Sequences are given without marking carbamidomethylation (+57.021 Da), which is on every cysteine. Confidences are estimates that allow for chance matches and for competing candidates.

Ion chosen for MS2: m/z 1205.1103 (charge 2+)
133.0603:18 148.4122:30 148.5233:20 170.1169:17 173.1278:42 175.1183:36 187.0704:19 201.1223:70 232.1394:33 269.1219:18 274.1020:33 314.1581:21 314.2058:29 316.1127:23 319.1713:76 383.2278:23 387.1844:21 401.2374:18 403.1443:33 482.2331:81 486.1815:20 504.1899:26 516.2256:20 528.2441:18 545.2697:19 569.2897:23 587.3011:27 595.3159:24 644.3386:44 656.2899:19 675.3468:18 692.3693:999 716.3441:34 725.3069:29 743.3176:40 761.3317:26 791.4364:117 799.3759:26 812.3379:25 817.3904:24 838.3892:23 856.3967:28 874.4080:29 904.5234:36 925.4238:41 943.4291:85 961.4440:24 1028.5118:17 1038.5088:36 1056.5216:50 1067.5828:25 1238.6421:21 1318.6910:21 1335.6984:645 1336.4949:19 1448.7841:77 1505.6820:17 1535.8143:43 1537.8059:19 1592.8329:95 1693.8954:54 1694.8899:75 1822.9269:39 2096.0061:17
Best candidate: SLLSGEETGSLPGNYLVPIYSGR
How sure: confident, 99%
Modified residues: none | Calculated monoisotopic mass: 2408.2224 Da | Matched intensity: 86% | Bonds covered: 19 of 22 | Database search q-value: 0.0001 | From protein: Myomesin-1 (Myom1, Q62234) | Neutral mass: 2408.206 Da
Annotated peaks: 175.1183 y1, 232.1394 y2, 319.1713 y3, 482.2331 y4, 595.3159 y5, 692.3693 y6, 791.4364 y7, 904.5234 y8, 1067.5828 y9, 1238.6421 y11, 1335.6984 y12, 1448.7841 y13, 1535.8143 y14, 1592.8329 y15, 1693.8954 y16, 1822.9269 y17, 2096.0061 y20, 201.1223 b2, 314.2058 b3, 401.2374 b4, 587.3011 b6, 716.3441 b7, 817.3904 b8, 874.4080 b9, 961.4440 b10, 675.3468 y6-NH3, 383.2278 b4-H2O, 569.2897 b6-H2O, 799.3759 b8-H2O, 856.3967 b9-H2O, 943.4291 b10-H2O, 1056.5216 b11-H2O, 173.1278 a2, 187.0704 internal GE, 269.1219 internal PGN, 274.1020 internal SGE, 316.1127 internal GEE, 387.1844 internal LSGE, 403.1443 internal SGEE, 545.2697 internal PGNYL, 644.3386 internal PGNYLV, 1694.8899 y16 iso1

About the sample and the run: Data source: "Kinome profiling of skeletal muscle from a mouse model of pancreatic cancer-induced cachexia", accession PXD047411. Derived from Mus musculus. Digest: trypsin. The mass spectrometer used was Q Exactive HF, with HCD as the fragmentation method.